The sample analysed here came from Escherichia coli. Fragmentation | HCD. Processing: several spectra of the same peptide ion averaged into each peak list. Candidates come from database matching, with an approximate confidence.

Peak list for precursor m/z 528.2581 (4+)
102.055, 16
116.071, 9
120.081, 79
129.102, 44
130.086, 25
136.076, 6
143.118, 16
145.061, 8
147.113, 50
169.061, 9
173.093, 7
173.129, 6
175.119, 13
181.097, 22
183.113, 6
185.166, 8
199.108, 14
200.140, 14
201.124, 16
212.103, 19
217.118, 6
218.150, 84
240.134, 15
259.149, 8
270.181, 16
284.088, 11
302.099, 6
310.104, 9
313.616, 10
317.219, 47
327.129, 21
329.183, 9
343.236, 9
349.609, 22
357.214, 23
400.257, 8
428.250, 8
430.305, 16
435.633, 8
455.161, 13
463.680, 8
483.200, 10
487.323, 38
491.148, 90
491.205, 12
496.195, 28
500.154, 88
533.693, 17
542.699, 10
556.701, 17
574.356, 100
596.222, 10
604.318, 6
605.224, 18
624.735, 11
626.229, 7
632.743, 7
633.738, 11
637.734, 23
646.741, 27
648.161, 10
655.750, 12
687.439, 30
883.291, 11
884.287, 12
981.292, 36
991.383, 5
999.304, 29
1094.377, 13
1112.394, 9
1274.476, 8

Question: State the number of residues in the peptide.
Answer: The peptide is 20 residues long.

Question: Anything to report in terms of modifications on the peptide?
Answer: Yes. Modification list: a potassium ion in place of a proton on D6.

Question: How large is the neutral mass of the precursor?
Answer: The value is 2109.003 Da, the product of (m/z − 1.00728) and 4.

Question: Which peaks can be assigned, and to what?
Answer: y1 +K at 147.113, y2 +A at 218.150, y3 +V at 317.219, y4 +L at 430.305, y5 +G at 487.323, y6 +S at 574.356, y7 +L at 687.439, b3 +EGD at 302.099, b8 at 884.287, b9 +D at 999.304, b10 +I at 1112.394, y1-H2O at 129.102, y1-NH3 at 130.086, y2-H2O at 200.140, y2-NH3 at 201.124, b2-H2O at 169.061, b3-H2O at 284.088, b6-H2O at 648.161, b9-H2O at 981.292, b10-H2O at 1094.377, a1 at 102.055, int SG at 145.061, int PT-H2O at 181.097, int PT at 199.108, int PN at 212.103, int GLV at 270.181, int DPN at 327.129, int SGLV at 357.214, Imm-F at 120.081

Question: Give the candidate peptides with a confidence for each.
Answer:
#1 EGDPNDFADIPTLLSGLVAK, carrying a potassium ion in place of a proton (+37.956 Da) at an undetermined site | 0.99

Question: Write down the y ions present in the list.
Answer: y1, y2, y3, y4, y5, y6 and y7.

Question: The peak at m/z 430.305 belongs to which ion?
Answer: mz=430.305; ion=y4; description=the last 4 residues (LVAK), charge 1+

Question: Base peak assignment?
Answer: m/z: 574.356 | Ion: y6 | Description: the last 6 residues (SGLVAK), charge 1+